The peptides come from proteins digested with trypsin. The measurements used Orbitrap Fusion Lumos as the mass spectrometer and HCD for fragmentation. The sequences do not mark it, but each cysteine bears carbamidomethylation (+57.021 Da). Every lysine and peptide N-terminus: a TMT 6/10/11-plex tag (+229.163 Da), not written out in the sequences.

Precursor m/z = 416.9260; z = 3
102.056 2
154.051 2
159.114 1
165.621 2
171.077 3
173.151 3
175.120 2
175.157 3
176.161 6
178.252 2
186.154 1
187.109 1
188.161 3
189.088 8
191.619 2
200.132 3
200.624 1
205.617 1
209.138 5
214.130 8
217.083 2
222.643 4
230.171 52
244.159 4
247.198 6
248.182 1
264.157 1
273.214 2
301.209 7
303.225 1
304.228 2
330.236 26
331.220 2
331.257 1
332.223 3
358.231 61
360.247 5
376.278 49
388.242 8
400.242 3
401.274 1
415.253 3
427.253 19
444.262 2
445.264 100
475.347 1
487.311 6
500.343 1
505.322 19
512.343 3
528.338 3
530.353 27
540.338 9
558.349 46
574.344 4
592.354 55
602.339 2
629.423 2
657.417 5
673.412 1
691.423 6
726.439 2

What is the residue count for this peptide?
Number of residues: 7.

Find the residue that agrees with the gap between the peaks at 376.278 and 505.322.
Gap of 129.044 observed, consistent with residue mass 129.043 for glutamate (E).

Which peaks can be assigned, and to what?
376.278: y1 +K, 505.322: y2 +E, 592.354: y3 +S, 691.423: y4 +V, 358.231: b1 +Q, 445.264: b2 +S, 558.349: b3 +L, 657.417: b4 +V, 487.311: y2-H2O, 244.159: y2-H2O²⁺, 574.344: y3-H2O, 673.412: y4-H2O, 427.253: b2-H2O, 540.338: b3-H2O, 726.439: b5-H2O, 330.236: a1, 530.353: a3, 629.423: a4, 159.114: internal VS-CO, 187.109: internal VS, 189.088: internal SE-CO, 217.083: internal SE, 102.056: Imm-E, 230.171: cleaved tag

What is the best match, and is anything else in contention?
#1 QSLVSEK | confident